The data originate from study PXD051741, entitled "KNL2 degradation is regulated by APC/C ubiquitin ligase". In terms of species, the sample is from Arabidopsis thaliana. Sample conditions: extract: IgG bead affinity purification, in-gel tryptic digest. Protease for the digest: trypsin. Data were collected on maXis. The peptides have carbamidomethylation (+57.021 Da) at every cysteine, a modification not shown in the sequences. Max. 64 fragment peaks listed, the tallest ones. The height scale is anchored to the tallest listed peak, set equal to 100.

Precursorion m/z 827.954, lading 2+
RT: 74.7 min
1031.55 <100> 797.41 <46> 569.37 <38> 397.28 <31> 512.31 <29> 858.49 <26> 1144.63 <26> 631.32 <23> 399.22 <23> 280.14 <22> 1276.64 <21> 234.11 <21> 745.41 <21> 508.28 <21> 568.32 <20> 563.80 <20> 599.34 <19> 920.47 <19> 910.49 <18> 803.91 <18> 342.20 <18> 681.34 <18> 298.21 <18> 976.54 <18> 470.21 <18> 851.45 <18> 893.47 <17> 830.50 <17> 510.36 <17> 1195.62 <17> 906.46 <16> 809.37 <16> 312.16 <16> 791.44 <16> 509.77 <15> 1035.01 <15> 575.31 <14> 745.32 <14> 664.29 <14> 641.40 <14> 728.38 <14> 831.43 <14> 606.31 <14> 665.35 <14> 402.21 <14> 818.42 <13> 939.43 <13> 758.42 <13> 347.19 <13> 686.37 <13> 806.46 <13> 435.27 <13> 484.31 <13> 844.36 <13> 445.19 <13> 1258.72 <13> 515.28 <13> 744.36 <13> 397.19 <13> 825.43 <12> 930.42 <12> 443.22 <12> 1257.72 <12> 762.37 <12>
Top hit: LDQVNQVIGIDLLSQ (confidence 80%)
Observed mass: 1653.893 Da
Interpreted peaks: 234.11 y2 +SQ, 347.19 y3 +L, 575.31 y5 +DL, 745.41 y7 +GI, 858.49 y8 +I, 797.41 b7, 910.49 b8 +I, 1195.62 b11 +GID, 728.38 y7-NH3, 893.47 b8-NH3